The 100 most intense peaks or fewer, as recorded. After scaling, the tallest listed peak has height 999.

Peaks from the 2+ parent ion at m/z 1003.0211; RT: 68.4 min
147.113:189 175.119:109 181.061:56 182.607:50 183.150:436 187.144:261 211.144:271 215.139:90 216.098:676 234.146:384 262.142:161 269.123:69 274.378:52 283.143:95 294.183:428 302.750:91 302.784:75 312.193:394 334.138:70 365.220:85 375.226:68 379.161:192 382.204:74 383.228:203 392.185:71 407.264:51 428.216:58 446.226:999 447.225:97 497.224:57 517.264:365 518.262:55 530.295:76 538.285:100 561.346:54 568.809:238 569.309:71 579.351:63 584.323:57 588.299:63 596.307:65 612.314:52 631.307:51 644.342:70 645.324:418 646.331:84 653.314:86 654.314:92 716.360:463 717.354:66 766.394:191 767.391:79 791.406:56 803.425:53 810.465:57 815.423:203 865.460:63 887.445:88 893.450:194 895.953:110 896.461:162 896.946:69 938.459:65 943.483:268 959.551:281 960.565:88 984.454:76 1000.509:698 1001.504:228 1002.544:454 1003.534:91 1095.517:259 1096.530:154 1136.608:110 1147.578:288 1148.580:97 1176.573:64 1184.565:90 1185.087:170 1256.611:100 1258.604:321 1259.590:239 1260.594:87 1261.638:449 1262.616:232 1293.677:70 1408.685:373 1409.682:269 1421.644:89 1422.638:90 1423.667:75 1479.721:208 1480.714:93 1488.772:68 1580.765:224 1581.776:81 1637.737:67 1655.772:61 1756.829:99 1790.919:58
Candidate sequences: {"TLPLTAFNFGGAVAGAAPDSK": "99%"}
Elemental formula: C91H141N23O28 | Mass error: -2.0 ppm | Explained intensity: 57% | Backbone bonds with an ion: 17 of 20 | Protein: 2-oxoglutarate dehydrogenase, mitochondrial (Ogdh1, A8JNU6) | Residues: 102-122 | Species: Drosophila melanogaster | Order not shown by the fragments: T1-L2, G11-A12, P18-D19
Ion assignments:
147.113 → y1
183.150 → internal LP-CO
187.144 → a2
211.144 → internal LP
215.139 → b2
234.146 → y2
294.183 → b3-H2O
312.193 → b3
383.228 → internal PLTA
407.264 → b4-H2O
428.216 → y4-H2O
446.226 → y4
447.225 → y4 M+1
517.264 → y5
530.295 → internal PLTAF
579.351 → b6-H2O
588.299 → y6
631.307 → y14++
644.342 → internal PLTAFN
645.324 → y7
646.331 → y7 M+1
716.360 → y8
815.423 → y9
887.445 → y19-NH3++
895.953 → y19++
896.461 → y19++ M+1
943.483 → y11
1000.509 → y12
1001.504 → y12 M+1
1147.578 → y13
1148.580 → y13 M+1
1261.638 → y14
1408.685 → y15
1409.682 → y15 M+1
1479.721 → y16
1480.714 → y16 M+1
1488.772 → b16
1580.765 → y17
1581.776 → y17 M+1
1790.919 → y19

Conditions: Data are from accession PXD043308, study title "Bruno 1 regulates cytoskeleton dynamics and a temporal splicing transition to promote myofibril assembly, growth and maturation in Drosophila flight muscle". Biological source: Drosophila melanogaster. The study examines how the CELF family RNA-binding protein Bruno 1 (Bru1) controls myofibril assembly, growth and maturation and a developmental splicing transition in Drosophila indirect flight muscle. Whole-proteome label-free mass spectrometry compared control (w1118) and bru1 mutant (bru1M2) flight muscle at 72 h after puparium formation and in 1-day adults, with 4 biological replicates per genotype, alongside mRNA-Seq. Sample details: material: flight muscle. Enzyme: trypsin. Note that the data were acquired on Q Exactive HF with HCD fragmentation.